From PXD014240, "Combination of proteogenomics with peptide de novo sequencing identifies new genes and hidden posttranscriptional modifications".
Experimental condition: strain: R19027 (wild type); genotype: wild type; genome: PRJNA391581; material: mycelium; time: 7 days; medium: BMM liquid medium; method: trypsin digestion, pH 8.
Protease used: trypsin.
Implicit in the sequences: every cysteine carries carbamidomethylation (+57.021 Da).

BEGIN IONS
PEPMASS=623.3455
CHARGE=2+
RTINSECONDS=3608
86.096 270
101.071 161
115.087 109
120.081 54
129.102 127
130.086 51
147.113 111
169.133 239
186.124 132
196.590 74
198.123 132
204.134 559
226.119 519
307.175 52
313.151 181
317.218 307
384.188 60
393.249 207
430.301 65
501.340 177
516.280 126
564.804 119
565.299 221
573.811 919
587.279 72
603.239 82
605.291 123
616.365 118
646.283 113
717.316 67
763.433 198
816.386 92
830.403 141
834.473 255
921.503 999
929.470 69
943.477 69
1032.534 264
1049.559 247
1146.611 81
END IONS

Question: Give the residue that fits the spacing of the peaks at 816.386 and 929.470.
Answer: For a gap of 113.084, the match is leucine or isoleucine (L/I), with residue mass 113.084.

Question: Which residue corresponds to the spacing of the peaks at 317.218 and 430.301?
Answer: The gap is 113.083, which matches leucine or isoleucine (L/I), residue mass 113.084.

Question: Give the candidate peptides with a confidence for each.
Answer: VPQSAFDALIGK, probability 99%

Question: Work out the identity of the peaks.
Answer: L/I immonium = 86.096 | Q immonium = 101.071 | F immonium = 120.081 | y_1-H2O = 129.102 | y_1-NH3 = 130.086 | y_1 = 147.113 | a_2 = 169.133 | y_2-H2O = 186.124 | internal PQ-CO = 198.123 | y_2 = 204.134 | internal PQ = 226.119 | b_3-H2O = 307.175 | internal PQS = 313.151 | y_3 = 317.218 | internal PQSA = 384.188 | y_4 = 430.301 | y_5 = 501.340 | y_10-H2O^2 = 516.280 | y_11-H2O^2 = 564.804 | y_11-NH3^2 = 565.299 | y_11^2 = 573.811 | y_6 = 616.365 | internal PQSAFD = 646.283 | y_7 = 763.433 | b_8 = 816.386 | y_8 = 834.473 | y_9 = 921.503 | b_9 = 929.470 | y_10-NH3 = 1032.534 | y_10 = 1049.559 | y_11 = 1146.611

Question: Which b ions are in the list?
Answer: b8 and b9.

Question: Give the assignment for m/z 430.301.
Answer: The peak at m/z 430.301 is y_4: the last 4 residues (LIGK), charge 1+.

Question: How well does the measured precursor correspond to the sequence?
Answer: The calculated value is m/z 623.3455, and the resulting error is 0.0 ppm.

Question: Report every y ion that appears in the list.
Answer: y1, y2, y3, y4, y5, y6, y7, y8, y9, y10 and y11.